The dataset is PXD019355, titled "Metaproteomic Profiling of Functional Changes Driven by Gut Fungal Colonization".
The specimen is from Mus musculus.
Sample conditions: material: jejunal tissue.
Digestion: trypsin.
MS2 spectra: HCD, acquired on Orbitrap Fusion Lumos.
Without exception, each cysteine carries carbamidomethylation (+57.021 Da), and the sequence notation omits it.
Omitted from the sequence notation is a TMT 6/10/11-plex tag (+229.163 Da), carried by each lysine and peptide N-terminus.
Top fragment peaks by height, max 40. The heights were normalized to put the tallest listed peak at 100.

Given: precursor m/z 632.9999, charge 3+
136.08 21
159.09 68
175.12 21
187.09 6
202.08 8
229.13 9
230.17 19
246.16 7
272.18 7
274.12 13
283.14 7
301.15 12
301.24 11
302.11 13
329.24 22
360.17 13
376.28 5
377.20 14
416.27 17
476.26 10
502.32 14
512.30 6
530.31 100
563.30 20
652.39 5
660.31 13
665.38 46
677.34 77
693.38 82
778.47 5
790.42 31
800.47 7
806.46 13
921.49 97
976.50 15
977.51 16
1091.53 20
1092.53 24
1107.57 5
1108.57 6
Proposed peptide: VSNYIDWINSVMAR
Confidence: firm, 99%
Modifications: only the fixed ones
Monoisotopic mass: 1895.9767 Da
Mass error: +0.6 ppm
Share of listed intensity explained: 97%
Bond coverage: 13 of 13
Protein's organism: Mus musculus
Residues whose order the peaks leave open: none
Fragment ions:
  175.12 y1 +R
  246.16 y2 +A
  377.20 y3 +M
  476.26 y4 +V
  563.30 y5 +S
  677.34 y6 +N
  790.42 y7 +I
  976.50 y8 +W
  1091.53 y9 +D
  329.24 b1 +V
  416.27 b2 +S
  530.31 b3 +N
  693.38 b4 +Y
  806.46 b5 +I
  921.49 b6 +D
  1107.57 b7 +W
  229.13 y2-NH3
  360.17 y3-NH3
  660.31 y6-NH3
  512.30 b3-H2O
  301.24 a1
  502.32 a3
  665.38 a4
  778.47 a5
  202.08 int(SN)
  274.12 int(DW-CO)
  283.14 int(NSV-H2O)
  301.15 int(NSV)
  302.11 int(DW)
  136.08 Y immonium
  159.09 W immonium
  230.17 cleaved tag
  977.51 y8 M+1
  1092.53 y9 M+1
  1108.57 b7 M+1